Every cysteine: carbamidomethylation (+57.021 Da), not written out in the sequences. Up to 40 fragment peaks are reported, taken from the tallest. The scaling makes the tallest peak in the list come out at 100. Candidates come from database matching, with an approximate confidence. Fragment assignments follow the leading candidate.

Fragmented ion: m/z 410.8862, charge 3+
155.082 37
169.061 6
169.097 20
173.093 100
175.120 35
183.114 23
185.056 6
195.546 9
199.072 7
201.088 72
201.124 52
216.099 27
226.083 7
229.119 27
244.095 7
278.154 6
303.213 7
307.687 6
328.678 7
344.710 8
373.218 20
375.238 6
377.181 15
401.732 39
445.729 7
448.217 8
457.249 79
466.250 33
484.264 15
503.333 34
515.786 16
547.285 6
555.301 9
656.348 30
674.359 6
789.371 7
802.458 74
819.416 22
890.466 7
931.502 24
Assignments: y2 +RK 303.213, y4 +SL 503.333, y6++ +GQ 344.710, y7++ +G 373.218, y8 +G 802.458, y8++ 401.732, y9 +E 931.502, y9++ 466.250, y10++ +V 515.786, b2 +AE 201.088, y5-NH3++ 307.687, y9-H2O++ 457.249, a2 173.093, int. SL-H2O 183.114, int. SL 201.124, int. QS 216.099, int. EV 229.119
Candidate sequences: {"AEVEGGGQSLRK": 0.99}
Mods: none
Molecular formula: C50H87N17O19
Monoisotopic mass: 1229.6364 Da
Precursor mass error: +0.3 ppm
Intensity explained: 69%
Backbone bonds with an ion: 7 of 11
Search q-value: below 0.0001
Source protein: Cytochrome c-type biogenesis protein CycH (cycH, Q5LQY3)
Precursor neutral mass: 1229.637 Da
Further peaks fit a co-eluting peptide: NEPAYTAHTAR, 3+, precursor 410.87. Ions: y1 175.120, b2 244.095, y4 484.264, y5 555.301, y6 656.348, y7 819.416

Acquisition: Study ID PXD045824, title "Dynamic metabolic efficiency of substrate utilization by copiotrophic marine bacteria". Organisms in this study: Alteromonas macleodii and Ruegeria pomeroyi DSS-3. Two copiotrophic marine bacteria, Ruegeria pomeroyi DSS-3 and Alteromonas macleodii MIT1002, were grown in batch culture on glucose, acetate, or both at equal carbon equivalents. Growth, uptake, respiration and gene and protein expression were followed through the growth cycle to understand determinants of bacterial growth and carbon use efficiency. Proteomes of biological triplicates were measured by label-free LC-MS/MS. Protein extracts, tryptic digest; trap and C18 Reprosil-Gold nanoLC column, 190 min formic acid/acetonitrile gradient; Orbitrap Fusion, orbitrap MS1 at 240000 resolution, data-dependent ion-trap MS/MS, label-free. Recorded for this sample: strain: DSS-3; material: cells; medium: acetate. Protein digestion was performed with trypsin. The data come from Orbitrap Fusion.